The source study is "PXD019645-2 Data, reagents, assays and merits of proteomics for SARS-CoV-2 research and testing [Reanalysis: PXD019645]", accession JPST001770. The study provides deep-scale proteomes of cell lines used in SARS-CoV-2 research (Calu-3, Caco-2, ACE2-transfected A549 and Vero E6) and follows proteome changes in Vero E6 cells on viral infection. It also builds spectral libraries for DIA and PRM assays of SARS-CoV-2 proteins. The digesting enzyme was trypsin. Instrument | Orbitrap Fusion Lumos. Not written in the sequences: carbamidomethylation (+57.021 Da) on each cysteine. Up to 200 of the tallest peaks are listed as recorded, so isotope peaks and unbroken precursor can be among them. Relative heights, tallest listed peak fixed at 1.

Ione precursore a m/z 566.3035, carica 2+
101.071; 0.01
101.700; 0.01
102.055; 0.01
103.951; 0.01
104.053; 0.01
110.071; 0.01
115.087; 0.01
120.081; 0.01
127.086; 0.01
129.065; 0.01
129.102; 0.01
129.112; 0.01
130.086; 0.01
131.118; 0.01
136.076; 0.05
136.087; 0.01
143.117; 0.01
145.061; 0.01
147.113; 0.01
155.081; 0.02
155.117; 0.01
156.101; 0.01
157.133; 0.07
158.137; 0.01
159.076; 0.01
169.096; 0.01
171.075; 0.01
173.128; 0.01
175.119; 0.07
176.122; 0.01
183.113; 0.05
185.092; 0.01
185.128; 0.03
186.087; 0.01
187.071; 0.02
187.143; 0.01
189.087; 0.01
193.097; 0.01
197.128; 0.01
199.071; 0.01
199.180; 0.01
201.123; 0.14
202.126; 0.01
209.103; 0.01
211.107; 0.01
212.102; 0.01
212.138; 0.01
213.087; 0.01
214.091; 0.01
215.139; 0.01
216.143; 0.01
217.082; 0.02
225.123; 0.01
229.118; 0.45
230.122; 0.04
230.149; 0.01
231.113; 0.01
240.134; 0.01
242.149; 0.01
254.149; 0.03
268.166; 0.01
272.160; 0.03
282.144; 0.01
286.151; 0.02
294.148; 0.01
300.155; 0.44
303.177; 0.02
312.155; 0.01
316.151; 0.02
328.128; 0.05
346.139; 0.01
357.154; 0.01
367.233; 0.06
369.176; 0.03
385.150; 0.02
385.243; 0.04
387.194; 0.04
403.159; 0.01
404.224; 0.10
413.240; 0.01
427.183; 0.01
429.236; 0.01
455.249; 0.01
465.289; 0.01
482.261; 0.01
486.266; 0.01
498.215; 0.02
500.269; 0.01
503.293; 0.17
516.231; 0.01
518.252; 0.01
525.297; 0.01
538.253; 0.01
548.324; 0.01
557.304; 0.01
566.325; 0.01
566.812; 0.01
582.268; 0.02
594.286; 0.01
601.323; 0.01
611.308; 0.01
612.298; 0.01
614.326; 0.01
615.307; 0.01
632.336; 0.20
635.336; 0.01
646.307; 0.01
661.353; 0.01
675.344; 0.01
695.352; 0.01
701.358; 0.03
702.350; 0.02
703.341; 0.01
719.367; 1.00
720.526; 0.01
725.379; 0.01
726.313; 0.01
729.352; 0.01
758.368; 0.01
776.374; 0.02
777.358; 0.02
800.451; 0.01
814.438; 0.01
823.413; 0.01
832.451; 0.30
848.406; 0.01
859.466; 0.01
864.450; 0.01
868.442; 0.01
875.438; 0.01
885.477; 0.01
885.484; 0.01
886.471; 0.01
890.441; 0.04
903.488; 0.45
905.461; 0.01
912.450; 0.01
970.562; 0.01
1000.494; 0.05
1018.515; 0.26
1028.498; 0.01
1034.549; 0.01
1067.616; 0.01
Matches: {"IDALSEVTQR": 0.99}
Elemental formula: C47H82N14O18
Matched intensity: 81%
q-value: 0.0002
Neutral mass: 1130.592 Da
Assigned peaks: y1 = 175.119, y2 = 303.177, y3 = 404.224, y4 = 503.293, y5 = 632.336, y6 = 719.367, y7 = 832.451, y8 = 903.488, y9 = 1018.515, b2 = 229.118, b3 = 300.155, b4 = 413.240, b5 = 500.269, y2-NH3 = 286.151, y3-NH3 = 387.194, y4-NH3 = 486.266, y5-H2O = 614.326, y5-NH3 = 615.307, y6-H2O = 701.358, y7-H2O = 814.438, y8-H2O = 885.477, b2-H2O = 211.107, b3-H2O = 282.144, b5-H2O = 482.261, b6-H2O = 611.308, a2 = 201.123, a3 = 272.160, a4 = 385.243, precursor-H2O++ = 557.304, int(AL-CO) = 157.133, int(DA-CO) = 159.076, int(AL) = 185.128, int(DA) = 187.071, int(SE-CO) = 189.087, int(SE-H2O) = 199.071, int(SE) = 217.082, int(SEV) = 316.151, int(LSEV) = 429.236, imm. Q = 101.071, imm. E = 102.055, imm. R = 129.112, int(AL-CO) M+1 = 158.137, y1 M+1 = 176.122, a2 M+1 = 202.126, b2 M+1 = 230.122